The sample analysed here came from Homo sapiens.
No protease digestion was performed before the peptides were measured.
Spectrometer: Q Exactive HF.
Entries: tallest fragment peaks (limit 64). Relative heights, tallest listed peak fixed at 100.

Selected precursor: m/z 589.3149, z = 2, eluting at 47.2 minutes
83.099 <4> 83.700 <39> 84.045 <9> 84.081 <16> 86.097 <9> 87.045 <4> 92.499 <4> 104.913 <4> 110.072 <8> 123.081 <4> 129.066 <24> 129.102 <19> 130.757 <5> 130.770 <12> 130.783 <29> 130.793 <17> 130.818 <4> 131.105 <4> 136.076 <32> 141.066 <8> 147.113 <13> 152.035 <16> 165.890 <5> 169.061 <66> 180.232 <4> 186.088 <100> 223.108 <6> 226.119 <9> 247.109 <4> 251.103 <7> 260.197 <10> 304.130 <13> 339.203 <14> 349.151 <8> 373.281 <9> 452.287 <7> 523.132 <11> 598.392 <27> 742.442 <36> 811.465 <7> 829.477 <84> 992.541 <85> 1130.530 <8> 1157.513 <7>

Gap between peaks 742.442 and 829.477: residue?
Here the gap is 87.035, a match for serine (S) with its residue mass of 87.032.

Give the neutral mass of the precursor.
Neutral mass = 2 × (m/z − 1.00728) = 1176.615 Da.

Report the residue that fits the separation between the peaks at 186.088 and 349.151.
The difference is 163.063, which corresponds to tyrosine (Y), residue mass 163.063.

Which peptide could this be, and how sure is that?
GQYSGSPQLLK
Certainty: 99%

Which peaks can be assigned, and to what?
84.05 -> Imm-Q-NH3, 84.08 -> Imm-K-NH3, 86.10 -> Imm-L/I, 129.10 -> y1-H2O+, 136.08 -> Imm-Y, 147.11 -> y1+, 169.06 -> b2-NH3+, 186.09 -> b2+, 223.11 -> internal YS-CO, 226.12 -> internal PQ, 251.10 -> internal YS, 260.20 -> y2+, 339.20 -> internal PQL, 349.15 -> b3+, 373.28 -> y3+, 452.29 -> internal PQLL, 598.39 -> y5+, 742.44 -> y7+, 811.47 -> y8-H2O+, 829.48 -> y8+, 992.54 -> y9+

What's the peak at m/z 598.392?
The ion at m/z 598.392 is y5+, corresponding to the last 5 residues (PQLLK), charge 1+.